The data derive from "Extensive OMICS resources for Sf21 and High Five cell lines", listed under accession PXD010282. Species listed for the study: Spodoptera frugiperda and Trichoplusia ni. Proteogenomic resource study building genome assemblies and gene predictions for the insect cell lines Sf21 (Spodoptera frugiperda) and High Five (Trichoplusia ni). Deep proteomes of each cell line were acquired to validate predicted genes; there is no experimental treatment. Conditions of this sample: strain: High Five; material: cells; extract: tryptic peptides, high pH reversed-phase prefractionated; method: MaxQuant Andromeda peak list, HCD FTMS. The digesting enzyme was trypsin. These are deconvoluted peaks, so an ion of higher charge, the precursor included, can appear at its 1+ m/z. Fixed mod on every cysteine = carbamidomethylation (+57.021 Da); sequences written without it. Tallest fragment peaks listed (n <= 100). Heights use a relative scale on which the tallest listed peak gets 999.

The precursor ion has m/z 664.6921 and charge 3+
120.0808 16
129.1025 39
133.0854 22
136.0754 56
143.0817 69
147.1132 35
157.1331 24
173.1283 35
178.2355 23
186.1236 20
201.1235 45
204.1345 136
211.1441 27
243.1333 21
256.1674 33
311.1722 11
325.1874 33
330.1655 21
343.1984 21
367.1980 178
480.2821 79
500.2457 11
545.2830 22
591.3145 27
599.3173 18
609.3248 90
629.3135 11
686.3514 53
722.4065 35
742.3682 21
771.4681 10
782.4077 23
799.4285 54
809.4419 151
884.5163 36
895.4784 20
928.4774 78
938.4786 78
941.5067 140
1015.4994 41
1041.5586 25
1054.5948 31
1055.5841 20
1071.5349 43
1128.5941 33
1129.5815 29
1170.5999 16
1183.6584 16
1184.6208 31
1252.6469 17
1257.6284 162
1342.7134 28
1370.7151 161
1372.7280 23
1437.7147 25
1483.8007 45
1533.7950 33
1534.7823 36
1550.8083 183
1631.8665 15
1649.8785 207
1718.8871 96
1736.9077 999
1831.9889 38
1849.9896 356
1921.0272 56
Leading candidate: AAISVLRDDLESLELYGK
Estimated confidence: confident
Molecular formula: C88H146N22O30 | Theoretical neutral mass: 1991.0575 Da | Bonds covered: 15 of 17 | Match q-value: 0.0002 | Source protein: Vesicle transport protein SEC20 (LOC113504597, A0A7E5WPZ0) | Residues: 68-85 | Taxon: Trichoplusia ni | Measured neutral mass: 1991.054 Da | Order taken from the database: R7-D9
Fragment matches:
1736.9077,y15
1849.9896,y16
1649.8785,y14
1550.8083,y13
367.1980,y3
809.4419,y7
941.5067,b9
204.1345,y2
1718.8871,y15-H2O
609.3248,y5
480.2821,y4
938.4786,y8
143.0817,b2
136.0754,immonium Y
1921.0272,y17
201.1235,int. IS
129.1025,y1-H2O
1831.9889,y16-H2O
173.1283,int. IS-CO
147.1132,y1
722.4065,y6
256.1674,b3
325.1874,b4-H2O
1054.5948,b10
591.3145,y5-H2O
1437.7147,y12
330.1655,int. LES
343.1984,b4
243.1333,int. LE
186.1236,y2-H2O
1252.6469,b12-H2O
1631.8665,y14-H2O
500.2457,int. LRDD